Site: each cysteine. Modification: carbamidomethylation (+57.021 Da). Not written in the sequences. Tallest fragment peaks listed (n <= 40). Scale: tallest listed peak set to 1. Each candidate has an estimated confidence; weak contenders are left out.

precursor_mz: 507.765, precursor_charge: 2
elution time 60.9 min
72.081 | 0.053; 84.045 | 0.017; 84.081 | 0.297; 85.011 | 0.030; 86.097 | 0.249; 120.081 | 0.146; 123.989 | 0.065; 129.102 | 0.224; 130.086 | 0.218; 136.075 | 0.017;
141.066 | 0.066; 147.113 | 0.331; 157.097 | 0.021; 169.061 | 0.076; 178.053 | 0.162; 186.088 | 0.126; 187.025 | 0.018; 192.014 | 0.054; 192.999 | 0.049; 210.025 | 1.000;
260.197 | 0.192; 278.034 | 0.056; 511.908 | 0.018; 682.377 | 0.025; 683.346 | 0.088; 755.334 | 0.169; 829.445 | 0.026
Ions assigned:
y1 147.113
imm K-NH3 84.081
imm L/I 86.097
y1-H2O 129.102
y1-NH3 130.086
y2 260.197
b7 755.334
imm F 120.081
b2 186.088
b2-NH3 169.061
y7 829.445
y6 682.377
Candidate: ANFTIADIK + a sodium ion in place of a proton (+21.982 Da) (site open) (0.75); else ANFTIADLK with a sodium ion in place of a proton (+21.982 Da) (unlocalised) (0.15)
Neutral mass: 1013.515 Da

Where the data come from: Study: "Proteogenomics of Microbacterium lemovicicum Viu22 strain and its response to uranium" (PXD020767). Sample organism: Microbacterium sp. LEw-1055. Sample conditions: strain: Viu22. The proteins underwent trypsin digestion. The mass spectrometer was Q Exactive HF.